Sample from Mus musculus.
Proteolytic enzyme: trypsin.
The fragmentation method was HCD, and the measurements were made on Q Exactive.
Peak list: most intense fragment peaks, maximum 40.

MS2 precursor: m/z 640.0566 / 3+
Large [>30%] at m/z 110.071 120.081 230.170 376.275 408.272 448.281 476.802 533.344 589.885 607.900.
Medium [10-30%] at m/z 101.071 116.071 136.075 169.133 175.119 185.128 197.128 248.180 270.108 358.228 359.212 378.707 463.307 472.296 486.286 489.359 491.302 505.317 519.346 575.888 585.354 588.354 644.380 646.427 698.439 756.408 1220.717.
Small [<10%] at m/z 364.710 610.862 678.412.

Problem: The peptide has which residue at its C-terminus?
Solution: Lysine, written K.

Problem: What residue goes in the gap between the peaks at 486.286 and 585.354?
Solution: The two peaks differ by 99.068; this matches valine (V), residue mass 99.068.

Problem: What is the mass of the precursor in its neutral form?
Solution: First m/z − 1.00728, then × 3: 1917.148 Da.

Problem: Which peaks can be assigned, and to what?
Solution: 376.275 is y(1) +K[TMT6plex]; 448.281 is y(5)++; 1220.717 is y(8) +PLD; 610.862 is y(8)++; 358.228 is b(1) +[TMT6plex]-Q; 486.286 is b(2) +Q; 585.354 is b(3) +V; 698.439 is b(4) +L; 678.412 is y(3)-NH3; 101.071 is imm(Q); 136.075 is imm(Y); 230.170 is cleaved tag

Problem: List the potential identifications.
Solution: [TMT6plex]-QQVLPLDSIYRK[TMT6plex] (confident, 99%)

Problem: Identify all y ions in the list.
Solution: y1, y5 and y8.